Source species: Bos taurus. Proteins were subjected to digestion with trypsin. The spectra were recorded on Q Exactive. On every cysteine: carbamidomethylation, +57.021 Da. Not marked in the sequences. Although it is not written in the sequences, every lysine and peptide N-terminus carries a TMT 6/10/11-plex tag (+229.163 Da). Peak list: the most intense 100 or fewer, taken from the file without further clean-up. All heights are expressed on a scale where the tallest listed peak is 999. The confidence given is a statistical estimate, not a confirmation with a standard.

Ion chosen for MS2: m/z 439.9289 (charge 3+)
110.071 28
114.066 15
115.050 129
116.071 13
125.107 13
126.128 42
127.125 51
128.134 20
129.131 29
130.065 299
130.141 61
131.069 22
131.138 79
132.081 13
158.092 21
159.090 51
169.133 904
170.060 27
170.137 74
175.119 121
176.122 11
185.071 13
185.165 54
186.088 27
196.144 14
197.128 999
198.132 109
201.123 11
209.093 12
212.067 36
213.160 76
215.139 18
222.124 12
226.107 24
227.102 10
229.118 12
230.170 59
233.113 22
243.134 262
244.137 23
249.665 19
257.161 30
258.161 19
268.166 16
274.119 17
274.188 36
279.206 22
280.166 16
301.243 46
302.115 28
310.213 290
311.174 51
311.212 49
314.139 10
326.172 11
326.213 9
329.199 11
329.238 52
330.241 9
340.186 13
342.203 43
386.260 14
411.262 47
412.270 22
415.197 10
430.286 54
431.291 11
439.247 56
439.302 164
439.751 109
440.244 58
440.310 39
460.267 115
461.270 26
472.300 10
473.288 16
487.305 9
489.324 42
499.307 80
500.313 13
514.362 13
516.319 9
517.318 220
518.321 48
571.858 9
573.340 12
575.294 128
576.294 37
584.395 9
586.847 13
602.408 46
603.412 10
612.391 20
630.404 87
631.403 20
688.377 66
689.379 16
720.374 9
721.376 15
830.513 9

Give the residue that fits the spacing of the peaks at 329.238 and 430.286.
The gap comes to 101.048. The residue that fits is threonine (T), residue mass 101.048.

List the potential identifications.
VTSILDWVR
Chance of being right: 99%

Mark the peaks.
b3 517.318 | y4 575.294 | y1 175.119 | y3 460.267 | b4 630.404 | b3-H2O 499.307 | reporter 131.138 | y5 688.377 | reporter 130.141 | tag ion 230.170 | b2 430.286 | b1 329.238 | immonium W 159.090 | reporter 127.125 | b3 M+1 518.321 | a4 602.408 | a1 301.243 | int. ILD 342.203 | a3 489.324 | reporter 126.128 | y4 M+1 576.294 | y2 274.188 | y2-NH3 257.161 | reporter 129.131 | y3 M+1 461.270 | y1-NH3 158.092 | b4-H2O 612.391 | b4 M+1 631.403 | reporter 128.134 | y5 M+1 689.379 | b3-H2O M+1 500.313 | y3-NH3²⁺ 222.124 | b2 M+1 431.291 | y1 M+1 176.122 | int. LDW 415.197 | a4 M+1 603.412 | b1 M+1 330.241

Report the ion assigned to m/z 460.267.
m/z 460.267 represents y3, namely the last 3 residues (WVR), charge 1+.